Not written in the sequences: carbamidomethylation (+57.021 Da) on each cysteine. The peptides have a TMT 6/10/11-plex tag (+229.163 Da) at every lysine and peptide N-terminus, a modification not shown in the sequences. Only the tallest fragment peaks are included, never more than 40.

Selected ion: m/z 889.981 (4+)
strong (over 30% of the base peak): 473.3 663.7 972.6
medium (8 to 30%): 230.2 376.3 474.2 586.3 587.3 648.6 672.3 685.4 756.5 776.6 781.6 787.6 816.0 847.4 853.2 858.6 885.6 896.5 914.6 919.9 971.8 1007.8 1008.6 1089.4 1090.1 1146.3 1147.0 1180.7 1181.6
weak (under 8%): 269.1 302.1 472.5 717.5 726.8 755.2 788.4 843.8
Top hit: IQFHNVKPEYLDAYNS[Phospho]LTEAVLPK 70%; IQFHNVKPEYLDAYNSLT[Phospho]EAVLPK 25%
Localization is not certain.
From protein: Protein NipSnap homolog 1 (NIPSNAP1, Q9BPW8) | Protein's organism: Homo sapiens | Measured neutral mass: 3555.895 Da
Fragment assignments under the best match: {"376.3": "y1", "473.3": "y2", "474.2": "y2 iso1", "586.3": "y3", "587.3": "y3 iso1", "648.6": "b12^3+", "663.7": "b7^2+", "672.3": "b13^3+", "685.4": "y4", "726.8": "b14^3+", "755.2": "b4", "756.5": "y5", "776.6": "b9^2+", "914.6": "b11^2+", "1007.8": "b13^2+", "1089.4": "b14^2+", "1146.3": "b15^2+", "1180.7": "b16-98^2+"}

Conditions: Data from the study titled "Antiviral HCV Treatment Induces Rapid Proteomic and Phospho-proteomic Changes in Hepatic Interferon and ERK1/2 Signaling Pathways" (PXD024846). The sample derives from Homo sapiens. Sample details: material: liver biopsy; clinical group: chronic hepatitis C virus infection; treatment: before and after direct-acting antiviral therapy mixed in TMT plex. Tandem mass spectra were obtained on Orbitrap Fusion. Expect fragment mass errors of up to 0.5 m/z.